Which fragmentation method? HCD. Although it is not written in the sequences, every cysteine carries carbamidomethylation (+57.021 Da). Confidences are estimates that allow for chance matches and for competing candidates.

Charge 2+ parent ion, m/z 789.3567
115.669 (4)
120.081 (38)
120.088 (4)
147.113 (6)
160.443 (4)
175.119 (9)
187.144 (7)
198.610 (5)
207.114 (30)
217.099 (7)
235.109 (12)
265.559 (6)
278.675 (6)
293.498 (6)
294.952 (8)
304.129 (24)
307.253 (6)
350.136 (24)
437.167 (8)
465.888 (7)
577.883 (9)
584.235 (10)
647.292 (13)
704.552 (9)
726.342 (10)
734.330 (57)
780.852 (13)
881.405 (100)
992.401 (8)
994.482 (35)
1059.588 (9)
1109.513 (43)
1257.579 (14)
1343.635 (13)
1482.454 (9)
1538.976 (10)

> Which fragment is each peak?
175.119 (y1), 647.292 (y5), 734.330 (y6), 881.405 (y7), 994.482 (y8), 1109.513 (y9), 1343.635 (y11), 235.109 (b2), 584.235 (b5), 217.099 (b2-18), 304.129 (b3-18), 207.114 (a2), 780.852 (p-17^2), 350.136 (internal-SFD), 437.167 (internal-SSFD), 120.081 (imm(F))

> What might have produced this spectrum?
FSSFDIFSDEEVR
Reliability: 99%

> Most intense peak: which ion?
The peak at m/z 881.405 comes from y7, that is, the last 7 residues (FSDEEVR), charge 1+.

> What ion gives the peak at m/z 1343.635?
m/z 1343.635 is identified as y11, representing the last 11 residues (SFDIFSDEEVR), charge 1+.

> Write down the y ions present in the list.
y1, y5, y6, y7, y8, y9 and y11.